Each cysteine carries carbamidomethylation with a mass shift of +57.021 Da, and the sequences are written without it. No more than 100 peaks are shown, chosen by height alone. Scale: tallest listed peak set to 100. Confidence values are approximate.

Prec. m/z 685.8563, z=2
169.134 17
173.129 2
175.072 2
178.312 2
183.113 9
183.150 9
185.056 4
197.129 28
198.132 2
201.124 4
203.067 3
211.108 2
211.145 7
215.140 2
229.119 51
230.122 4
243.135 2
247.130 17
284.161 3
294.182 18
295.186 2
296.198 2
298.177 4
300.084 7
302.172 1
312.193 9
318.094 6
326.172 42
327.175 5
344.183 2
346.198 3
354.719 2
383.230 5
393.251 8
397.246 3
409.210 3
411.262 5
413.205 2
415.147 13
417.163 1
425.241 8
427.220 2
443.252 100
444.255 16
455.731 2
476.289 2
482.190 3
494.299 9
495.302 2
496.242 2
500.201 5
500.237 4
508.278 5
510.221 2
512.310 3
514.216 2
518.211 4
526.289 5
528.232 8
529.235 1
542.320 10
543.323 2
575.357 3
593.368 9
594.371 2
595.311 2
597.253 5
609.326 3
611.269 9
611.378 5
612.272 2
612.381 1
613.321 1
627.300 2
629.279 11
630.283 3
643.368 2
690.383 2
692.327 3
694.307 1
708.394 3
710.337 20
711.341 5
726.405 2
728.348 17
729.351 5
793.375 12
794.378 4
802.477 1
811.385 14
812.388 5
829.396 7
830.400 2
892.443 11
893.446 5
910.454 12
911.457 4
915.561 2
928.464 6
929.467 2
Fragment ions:
169.13  int. VP-CO
173.13  int. TV-CO
175.07  a2
183.11  int. TV-H2O
183.15  int. PI-CO
185.06  b2-H2O
197.13  int. VP
198.13  int. VP iso1
201.12  int. TV
203.07  b2
211.15  int. PI
215.14  int. IT
229.12  y2-H2O
230.12  y2-H2O iso1
247.13  y2
284.16  int. TVT-H2O
294.18  int. PIT-H2O
295.19  int. PIT-H2O iso1
296.20  int. VPV
298.18  int. TVP
300.08  b3-H2O
302.17  int. TVT
312.19  int. PIT
318.09  b3
326.17  int. DPI
327.18  int. DPI iso1
346.20  y3
397.25  int. VTVP
411.26  int. PITV
413.21  int. SDPI
415.15  b4
425.24  y4-H2O
427.22  int. DPIT
443.25  y4
444.26  y4 iso1
500.24  a5
510.22  b5-H2O
512.31  int. PITVT
528.23  b5
529.24  b5 iso1
542.32  y5
543.32  y5 iso1
611.27  b6-H2O
611.38  int. PITVTV
612.27  b6-H2O iso1
612.38  int. PITVTV iso1
629.28  b6
630.28  b6 iso1
643.37  y6
710.34  b7-H2O
711.34  b7-H2O iso1
728.35  b7
729.35  b7 iso1
811.39  b8-H2O
812.39  b8-H2O iso1
829.40  b8
830.40  b8 iso1
910.45  b9-H2O
911.46  b9-H2O iso1
928.46  b9
929.47  b9 iso1
Assignment: DSDPITVTVPVEV (high, 99%)
Modified residues: none
Chemical formula: C60H99N13O23
Theoretical neutral mass: 1369.6977 Da
Error: +0.3 ppm
Cleavages seen: 10 of 12
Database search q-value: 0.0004
Protein's organism: Homo sapiens
Measured neutral mass: 1369.698 Da
Cleavage: one end was not made by the enzyme
Order taken from the database: D1-S2, E12-V13

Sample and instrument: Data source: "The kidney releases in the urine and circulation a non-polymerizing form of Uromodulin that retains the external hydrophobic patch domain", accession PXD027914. The sample analysed here came from Homo sapiens. Experimental condition: method: Orbitrap Fusion Lumos, chymotrypsin digest, EThcD. Digest: chymotrypsin. Fragmentation mode: HCD.